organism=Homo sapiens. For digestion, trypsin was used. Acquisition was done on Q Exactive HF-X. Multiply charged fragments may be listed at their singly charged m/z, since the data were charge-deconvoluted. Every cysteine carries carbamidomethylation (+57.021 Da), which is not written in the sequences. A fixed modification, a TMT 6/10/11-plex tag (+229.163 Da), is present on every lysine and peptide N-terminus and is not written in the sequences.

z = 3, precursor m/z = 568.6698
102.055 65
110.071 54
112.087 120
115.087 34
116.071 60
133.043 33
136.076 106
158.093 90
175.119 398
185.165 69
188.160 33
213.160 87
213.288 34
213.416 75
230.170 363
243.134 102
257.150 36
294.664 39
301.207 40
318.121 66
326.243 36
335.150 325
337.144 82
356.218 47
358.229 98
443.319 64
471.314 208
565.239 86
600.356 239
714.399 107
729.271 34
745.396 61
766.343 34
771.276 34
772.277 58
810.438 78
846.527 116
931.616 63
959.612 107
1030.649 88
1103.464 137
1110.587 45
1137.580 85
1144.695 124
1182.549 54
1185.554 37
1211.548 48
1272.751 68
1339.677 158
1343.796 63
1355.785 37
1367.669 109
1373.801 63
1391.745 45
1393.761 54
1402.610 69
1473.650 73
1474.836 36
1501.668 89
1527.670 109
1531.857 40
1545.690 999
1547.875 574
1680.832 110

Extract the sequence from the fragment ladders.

The precursor ion at m/z 568.6698 carries charge 3+, so its neutral mass is 1702.988 Da.

With water plus a proton (19.018) as the starting point, the y ladder from the C-terminus reads:
y1 175.119: +156.101 = R
y? 745.396: +570.277 = an unresolved gap
y? 1343.796: +598.400 = an unresolved gap
Last y ion to whole peptide (MH+): 360.20 = M with the terminal +229.16

For the b series, read from the N-terminus and start from a proton (1.007):
b? 846.527: +845.520 = an unresolved gap
b? 959.612: +113.085 = L/I
b? 1030.649: +71.037 = A
b? 1144.695: +114.046 = N
b? 1272.751: +128.056 = Q
b? 1373.801: +101.050 = T
The gap from the last b ion to the whole peptide (MH+, less water) is 312.18, which corresponds to a mass that would fit R + R

Across the two ladders, b 846.527 to the complement of y 1343.796: 485.32 = a gap consistent with K(+229.16) + Q
Across the two ladders, b 1373.801 to the complement of y 175.119: 156.08 = a gap consistent with R, or G + V

Reading, N- to C-terminus: M[485.32 Da]LANQT[156.08 Da]R (unresolved stretches are given as masses). I and L are not distinguished.

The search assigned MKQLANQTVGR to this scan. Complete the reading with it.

Gap 485.32 -> K(tmt)Q (485.316)
Gap 156.08 -> VG (156.090)
The peptide's calculated mass is 1702.992 Da.

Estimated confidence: firm
Annotated peaks: 175.119 -> y1, 745.396 -> y7, 1343.796 -> y10, 846.527 -> b3, 959.612 -> b4, 1030.649 -> b5, 1144.695 -> b6, 1272.751 -> b7, 1373.801 -> b8, 158.093 -> y1-NH3, 1355.785 -> b8-H2O, 931.616 -> a4, 112.087 -> immonium R-NH3, 230.170 -> tag ion